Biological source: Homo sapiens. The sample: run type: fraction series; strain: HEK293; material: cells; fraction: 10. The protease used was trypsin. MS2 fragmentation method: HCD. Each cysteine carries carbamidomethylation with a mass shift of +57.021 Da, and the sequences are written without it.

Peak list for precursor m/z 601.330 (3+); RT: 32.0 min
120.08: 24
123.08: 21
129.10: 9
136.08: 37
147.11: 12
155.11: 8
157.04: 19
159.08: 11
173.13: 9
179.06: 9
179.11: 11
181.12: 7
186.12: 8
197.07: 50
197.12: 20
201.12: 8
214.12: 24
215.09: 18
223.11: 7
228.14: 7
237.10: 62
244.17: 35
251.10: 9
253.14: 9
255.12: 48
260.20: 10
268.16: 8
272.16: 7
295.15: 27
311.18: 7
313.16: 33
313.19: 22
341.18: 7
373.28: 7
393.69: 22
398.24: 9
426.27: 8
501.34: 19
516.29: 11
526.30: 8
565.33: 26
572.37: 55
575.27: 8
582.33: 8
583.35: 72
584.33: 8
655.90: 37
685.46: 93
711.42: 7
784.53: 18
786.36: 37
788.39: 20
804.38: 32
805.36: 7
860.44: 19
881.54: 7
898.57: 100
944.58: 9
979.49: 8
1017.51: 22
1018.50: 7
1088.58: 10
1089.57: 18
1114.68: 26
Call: TGLSSEQTVNVLAQILK isolated at M+1
P(correct): 55%
Not ruled out: TGLSSEQ(+0.98)TVNVLAQILK, probability 35%
Protein match: General transcription factor IIF subunit 1 (GTF2F1, P35269)
Peak labels (top candidate):
120.08: 24 [?]
123.08: 21 [?]
129.10: 9 [y1-H2O]
136.08: 37 [?]
147.11: 12 [y1]
155.11: 8 [?]
157.04: 19 [?]
159.08: 11 [b2]
173.13: 9 [?]
179.06: 9 [?]
179.11: 11 [?]
181.12: 7 [?]
186.12: 8 [?]
197.07: 50 [?]
197.12: 20 [?]
201.12: 8 [?]
214.12: 24 [?]
215.09: 18 [?]
223.11: 7 [?]
228.14: 7 [?]
237.10: 62 [?]
244.17: 35 [a3]
251.10: 9 [?]
253.14: 9 [?]
255.12: 48 [?]
260.20: 10 [y2]
268.16: 8 [?]
272.16: 7 [b3]
295.15: 27 [?]
311.18: 7 [?]
313.16: 33 [?]
313.19: 22 [internal VNV]
341.18: 7 [b4-H2O]
373.28: 7 [y3]
393.69: 22 [?]
398.24: 9 [internal NVLA]
426.27: 8 [?]
501.34: 19 [y4]
516.29: 11 [?]
526.30: 8 [?]
565.33: 26 [?]
572.37: 55 [y5]
575.27: 8 [b6]
582.33: 8 [?]
583.35: 72 [?]
584.33: 8 [?]
655.90: 37 [?]
685.46: 93 [y6]
711.42: 7 [?]
784.53: 18 [y7]
786.36: 37 [b8-H2O]
788.39: 20 [?]
804.38: 32 [b8]
805.36: 7 [?]
860.44: 19 [?]
881.54: 7 [y8-NH3]
898.57: 100 [y8]
944.58: 9 [?]
979.49: 8 [?]
1017.51: 22 [?]
1018.50: 7 [?]
1088.58: 10 [?]
1089.57: 18 [?]
1114.68: 26 [?]